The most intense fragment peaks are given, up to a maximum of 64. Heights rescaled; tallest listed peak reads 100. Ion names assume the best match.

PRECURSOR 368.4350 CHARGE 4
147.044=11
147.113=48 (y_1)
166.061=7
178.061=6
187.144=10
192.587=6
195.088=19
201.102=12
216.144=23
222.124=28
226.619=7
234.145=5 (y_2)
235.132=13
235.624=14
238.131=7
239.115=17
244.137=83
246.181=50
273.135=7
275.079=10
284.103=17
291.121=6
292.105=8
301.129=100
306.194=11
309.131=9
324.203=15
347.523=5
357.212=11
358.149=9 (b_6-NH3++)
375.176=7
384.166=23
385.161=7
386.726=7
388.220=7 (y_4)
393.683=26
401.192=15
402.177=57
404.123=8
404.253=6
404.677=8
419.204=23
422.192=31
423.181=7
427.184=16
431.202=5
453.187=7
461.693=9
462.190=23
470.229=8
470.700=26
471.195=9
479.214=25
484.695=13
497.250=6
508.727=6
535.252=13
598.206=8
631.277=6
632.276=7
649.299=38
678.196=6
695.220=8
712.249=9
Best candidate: TDRTEEHLTPGSK - fairly confident, 90%
Modifications: none
Formula: C60H99N19O24
Monoisotopic mass: 1469.7110 Da
Matched intensity: 7%
Neutral mass: 1469.711 Da

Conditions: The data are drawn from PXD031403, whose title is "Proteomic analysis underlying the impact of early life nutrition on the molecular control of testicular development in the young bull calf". The biological source of the sample is Bos taurus. Sample conditions: material: testes parenchyma. Cleavage enzyme: trypsin. Fragmentation by HCD; spectra measured on Q Exactive.